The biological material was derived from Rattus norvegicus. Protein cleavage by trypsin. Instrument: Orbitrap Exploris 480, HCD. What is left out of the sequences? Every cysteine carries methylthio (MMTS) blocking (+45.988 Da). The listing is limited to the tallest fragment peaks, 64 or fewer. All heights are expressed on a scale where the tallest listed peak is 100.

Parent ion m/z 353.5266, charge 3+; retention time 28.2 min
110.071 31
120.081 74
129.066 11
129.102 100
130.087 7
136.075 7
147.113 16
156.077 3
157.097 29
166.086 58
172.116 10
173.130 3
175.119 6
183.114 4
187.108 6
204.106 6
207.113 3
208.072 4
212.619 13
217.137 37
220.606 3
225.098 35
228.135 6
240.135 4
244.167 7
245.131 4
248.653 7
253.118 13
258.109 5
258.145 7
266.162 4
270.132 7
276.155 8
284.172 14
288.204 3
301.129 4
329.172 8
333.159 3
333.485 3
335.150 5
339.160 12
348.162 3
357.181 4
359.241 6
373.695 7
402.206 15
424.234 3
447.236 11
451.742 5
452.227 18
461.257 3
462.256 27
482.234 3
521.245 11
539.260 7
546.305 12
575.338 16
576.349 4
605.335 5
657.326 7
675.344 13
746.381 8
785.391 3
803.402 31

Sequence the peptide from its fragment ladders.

The neutral mass is 1057.558 Da for the 3+ precursor at m/z 353.5266.

y fragments, read from the C-terminus, starting with one water and one proton (19.018):
y1 147.113: +128.095 = K
y2 284.172: +137.059 = H
y3 447.236: +163.064 = Y
y4 546.305: +99.069 = V
y5 675.344: +129.039 = E
y6 746.381: +71.037 = A
y7 803.402: +57.021 = G
Spacing between the final y ion and MH+: 255.16 = a gap (could be R + V, in either order)

That gives [gap 255.16]GAEVYHK; these steps do not settle the rest.

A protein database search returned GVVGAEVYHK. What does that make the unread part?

255.16 = GVV (calculated 255.158)
Calculated mass 1057.556 Da; observed 1057.558 Da.

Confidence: confident
Identified fragments: 129.102 [a2], 110.071 [Imm-H], 803.402 [y7], 157.097 [b2], 147.113 [y1], 402.206 [y7++], 284.172 [y2], 675.344 [y5], 546.305 [y4], 447.236 [y3], 746.381 [y6], 329.172 [y5-H2O++], 130.087 [y1-NH3], 373.695 [y6++], 657.326 [y5-H2O], 136.075 [Imm-Y], 228.135 [int VGA], 451.742 [y8++], 258.109 [int GAE], 266.162 [y2-H2O], 785.391 [y7-H2O]